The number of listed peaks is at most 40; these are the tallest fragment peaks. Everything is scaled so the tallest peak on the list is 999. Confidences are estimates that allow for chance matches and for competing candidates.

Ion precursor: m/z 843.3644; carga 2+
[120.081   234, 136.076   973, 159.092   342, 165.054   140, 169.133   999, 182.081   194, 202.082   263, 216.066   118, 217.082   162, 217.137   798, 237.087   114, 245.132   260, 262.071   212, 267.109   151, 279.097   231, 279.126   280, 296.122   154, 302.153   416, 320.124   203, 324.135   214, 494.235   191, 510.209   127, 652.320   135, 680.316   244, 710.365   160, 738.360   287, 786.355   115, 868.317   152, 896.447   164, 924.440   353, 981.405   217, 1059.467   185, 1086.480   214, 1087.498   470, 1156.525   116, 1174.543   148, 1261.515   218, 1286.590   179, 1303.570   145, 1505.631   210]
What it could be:
#1 LMGLGEHWYSESNY (0.99)
PTMs: none
Formula: C76H104N18O24S
Error: -2.9 ppm
Matched intensity: 56%
Specificity: one end was not made by the enzyme
Residues the ladder does not order: L1-M2, L4-H7
Peaks accounted for: Imm-Y = 136.076; Imm-W = 159.092; y1 = 182.081; SN internal = 202.082; SE internal = 217.082; a2 = 217.137; b2 = 245.132; EH internal = 267.109; y2-NH3 = 279.097; y2 = 296.122; b3 = 302.153; GEHW internal = 510.209; a7 = 710.365; b7 = 738.360; a8 = 896.447; b8 = 924.440; b9 = 1087.498; b10-H2O = 1156.525; b10 = 1174.543; b11 = 1303.570

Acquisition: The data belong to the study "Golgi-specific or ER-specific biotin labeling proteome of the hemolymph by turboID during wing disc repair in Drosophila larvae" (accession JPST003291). Species sampled: Drosophila melanogaster. Conditions of this sample: material: larval hemolymph; genotype: fat body Mgat2-V5-TurboID (Golgi-targeted); treatment: wing disc ablation. The proteins were cleaved with trypsin. Mass spectrometer Q Exactive, fragmentation HCD.